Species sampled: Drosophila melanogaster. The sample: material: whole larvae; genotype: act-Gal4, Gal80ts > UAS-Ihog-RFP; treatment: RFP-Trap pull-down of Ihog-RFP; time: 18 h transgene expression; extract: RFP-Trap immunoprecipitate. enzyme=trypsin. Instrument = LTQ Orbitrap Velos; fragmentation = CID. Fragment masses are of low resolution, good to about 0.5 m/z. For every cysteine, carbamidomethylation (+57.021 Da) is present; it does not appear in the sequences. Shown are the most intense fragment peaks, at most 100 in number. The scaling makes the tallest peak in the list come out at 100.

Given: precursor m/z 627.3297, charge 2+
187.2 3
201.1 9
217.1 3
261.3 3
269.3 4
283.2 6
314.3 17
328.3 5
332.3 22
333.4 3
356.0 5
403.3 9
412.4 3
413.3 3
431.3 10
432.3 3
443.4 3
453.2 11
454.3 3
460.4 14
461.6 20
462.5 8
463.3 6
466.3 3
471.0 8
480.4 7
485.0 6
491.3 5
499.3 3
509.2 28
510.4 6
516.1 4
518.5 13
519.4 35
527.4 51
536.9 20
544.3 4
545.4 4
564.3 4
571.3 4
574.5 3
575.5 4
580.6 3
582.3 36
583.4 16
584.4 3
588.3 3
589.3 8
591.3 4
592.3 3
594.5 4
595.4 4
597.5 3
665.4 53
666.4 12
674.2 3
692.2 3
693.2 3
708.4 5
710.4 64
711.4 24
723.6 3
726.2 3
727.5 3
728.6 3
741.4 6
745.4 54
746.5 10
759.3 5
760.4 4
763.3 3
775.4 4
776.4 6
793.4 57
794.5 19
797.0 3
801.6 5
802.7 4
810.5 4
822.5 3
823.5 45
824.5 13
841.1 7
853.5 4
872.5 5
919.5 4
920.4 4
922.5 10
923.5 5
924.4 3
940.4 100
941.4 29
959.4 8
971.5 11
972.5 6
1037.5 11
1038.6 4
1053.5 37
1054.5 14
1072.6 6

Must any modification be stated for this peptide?
Negative.

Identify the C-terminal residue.
Y, tyrosine.

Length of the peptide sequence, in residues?
Length: 10 residues.

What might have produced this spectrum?
1. SLIFQRPETY: firm

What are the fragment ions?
[(283.2, "y2"), (509.2, "y4"), (665.4, "y5"), (793.4, "y6"), (940.4, "y7"), (1053.5, "y8"), (527.4, "y8^2"), (201.1, "b2"), (314.3, "b3"), (589.3, "b5"), (745.4, "b6"), (971.5, "b8"), (1072.6, "b9"), (536.9, "b9^2"), (775.4, "y6-H2O"), (776.4, "y6-NH3"), (922.5, "y7-H2O"), (571.3, "b5-H2O"), (727.5, "b6-H2O"), (666.4, "y5 M+1"), (746.5, "b6 M+1"), (794.5, "y6 M+1"), (941.4, "y7 M+1"), (972.5, "b8 M+1"), (1054.5, "y8 M+1")]

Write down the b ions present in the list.
b2, b3, b5, b6, b8 and b9.